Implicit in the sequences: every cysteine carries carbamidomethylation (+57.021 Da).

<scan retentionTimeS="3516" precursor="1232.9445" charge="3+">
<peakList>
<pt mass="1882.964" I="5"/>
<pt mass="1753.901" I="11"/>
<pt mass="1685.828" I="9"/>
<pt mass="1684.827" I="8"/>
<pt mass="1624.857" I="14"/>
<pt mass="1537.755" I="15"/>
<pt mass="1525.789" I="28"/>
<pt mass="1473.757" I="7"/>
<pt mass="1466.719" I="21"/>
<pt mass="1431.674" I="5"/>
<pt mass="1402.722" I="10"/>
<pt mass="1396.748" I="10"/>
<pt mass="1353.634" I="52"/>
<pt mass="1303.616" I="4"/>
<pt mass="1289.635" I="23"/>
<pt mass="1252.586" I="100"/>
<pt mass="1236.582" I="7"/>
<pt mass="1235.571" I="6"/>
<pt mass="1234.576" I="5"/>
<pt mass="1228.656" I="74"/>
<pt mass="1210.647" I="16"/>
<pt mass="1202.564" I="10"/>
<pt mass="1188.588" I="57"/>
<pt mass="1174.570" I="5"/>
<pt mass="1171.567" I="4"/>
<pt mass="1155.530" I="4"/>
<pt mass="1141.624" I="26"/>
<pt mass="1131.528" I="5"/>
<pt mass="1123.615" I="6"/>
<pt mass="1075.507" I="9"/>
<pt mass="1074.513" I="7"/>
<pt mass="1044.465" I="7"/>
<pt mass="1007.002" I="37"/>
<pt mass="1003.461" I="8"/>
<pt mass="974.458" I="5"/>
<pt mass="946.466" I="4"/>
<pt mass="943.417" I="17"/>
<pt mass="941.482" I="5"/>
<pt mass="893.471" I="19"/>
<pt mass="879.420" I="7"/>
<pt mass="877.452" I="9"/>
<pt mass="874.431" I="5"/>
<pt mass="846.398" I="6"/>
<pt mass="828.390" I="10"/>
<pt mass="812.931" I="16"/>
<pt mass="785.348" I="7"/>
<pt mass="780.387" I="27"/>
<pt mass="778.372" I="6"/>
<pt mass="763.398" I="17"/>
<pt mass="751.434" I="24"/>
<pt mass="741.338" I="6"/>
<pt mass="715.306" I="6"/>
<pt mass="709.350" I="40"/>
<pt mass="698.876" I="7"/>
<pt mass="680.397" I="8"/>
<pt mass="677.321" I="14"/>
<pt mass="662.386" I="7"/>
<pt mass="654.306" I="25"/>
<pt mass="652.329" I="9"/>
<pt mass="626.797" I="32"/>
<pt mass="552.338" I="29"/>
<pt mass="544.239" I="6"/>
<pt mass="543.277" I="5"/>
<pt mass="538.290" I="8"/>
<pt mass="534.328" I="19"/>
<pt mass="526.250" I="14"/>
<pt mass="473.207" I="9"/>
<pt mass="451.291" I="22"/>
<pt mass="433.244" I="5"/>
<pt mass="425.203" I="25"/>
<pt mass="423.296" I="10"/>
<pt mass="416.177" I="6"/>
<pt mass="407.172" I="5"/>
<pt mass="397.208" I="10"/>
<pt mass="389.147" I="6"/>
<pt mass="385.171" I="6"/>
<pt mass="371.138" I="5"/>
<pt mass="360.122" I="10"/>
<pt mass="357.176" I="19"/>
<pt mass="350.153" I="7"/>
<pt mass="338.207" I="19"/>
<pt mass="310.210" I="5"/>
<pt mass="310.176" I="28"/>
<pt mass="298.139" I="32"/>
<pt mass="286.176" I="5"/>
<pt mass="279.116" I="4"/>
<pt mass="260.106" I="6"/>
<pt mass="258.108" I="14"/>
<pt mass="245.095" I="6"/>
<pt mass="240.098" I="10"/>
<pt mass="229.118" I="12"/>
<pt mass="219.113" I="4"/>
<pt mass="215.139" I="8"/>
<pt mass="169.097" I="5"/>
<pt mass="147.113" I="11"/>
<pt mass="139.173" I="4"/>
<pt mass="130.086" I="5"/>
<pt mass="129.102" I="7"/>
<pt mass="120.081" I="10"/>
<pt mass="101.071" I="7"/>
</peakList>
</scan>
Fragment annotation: 147.113 is y1 +K; 310.176 is y2 +Y; 425.203 is y3 +D; 538.290 is y4 +I; 652.329 is y5 +N; 709.350 is y6 +G; 780.387 is y7 +A; 893.471 is y8 +L; 1155.530 is y10 +M[Oxidation]D; 1252.586 is y11 +P; 626.797 is y11 2+; 1353.634 is y12 +T; 677.321 is y12 2+; 1466.719 is y13 +L; 1537.755 is y14 +A; 1684.827 is y15 +F; 338.207 is b3 +[Gln->pyro-Glu]-QLL; 451.291 is b4 +L; 552.338 is b5 +T; 680.397 is b6 +Q; 751.434 is b7 +A; 1141.624 is b10 +DKF; 1228.656 is b11 +S; 1396.748 is b13 +PA; 698.876 is b13 2+; 1525.789 is b14 +E; 763.398 is b14 2+; 1624.857 is b15 +V; 812.931 is b15 2+; 1753.901 is b16 +E; 877.452 is b16 2+; 941.482 is b17 2+ +Q; 1007.002 is b18 2+ +M; 129.102 is y1-H2O; 130.086 is y1-NH3; 1188.588 is y11-CH4SO; 1234.576 is y11-H2O; 1235.571 is y11-NH3; 1289.635 is y12-CH4SO; 1402.722 is y13-CH4SO; 1473.757 is y14-CH4SO; 534.328 is b5-H2O; 662.386 is b6-H2O; 1123.615 is b10-H2O; 1210.647 is b11-H2O; 1685.828 is b31-NH3 2+; 310.210 is a3; 423.296 is a4; 169.097 is PA internal; 215.139 is LT internal; 219.113 is FA internal; 229.118 is EV internal; 240.098 is EQ-H2O internal; 245.095 is PM[Oxidation] internal; 258.108 is EQ internal; 260.106 is QM internal; 279.116 is MF internal; 286.176 is ALT internal; 298.139 is PAE internal; 350.153 is MFA internal; 357.176 is VEQ internal; 360.122 is PM[Oxidation]D internal; 371.138 is EQM-H2O internal; 385.171 is SPAE internal; 389.147 is EQM internal; 397.208 is PAEV internal; 407.172 is QMF internal; 416.177 is TQAD internal; 433.244 is FALT internal; 473.207 is PM[Oxidation]DL internal; 526.250 is PAEVE internal; 654.306 is PAEVEQ internal; 101.071 is imm(Q); 120.081 is imm(F); 1236.582 is y11-NH3 M+1
Match: [Gln->pyro-Glu]-QLLLTQADKFSPAEVEQMFALTPM[Oxidation]DLAGNIDYK
Reliability: 99%
Alternative assignments: -
Elemental formula: C166H258N38O53S2 | From protein: Myosin regulatory light chain 2, atrial isoform (MYL7, Q01449) | Protein positions: 129-161 | Protein's organism: Homo sapiens | Measured neutral mass: 3695.812 Da | Order taken from the database: Q1-L3, D8-F10, P12-A13, M24-D25

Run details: In terms of species, the sample is from Homo sapiens. Recorded for this sample: material: right atrium biopsy; clinical group: mitral valve regurgitation; fraction: 5. enzyme=trypsin. MS2 spectra: HCD, acquired on Q Exactive.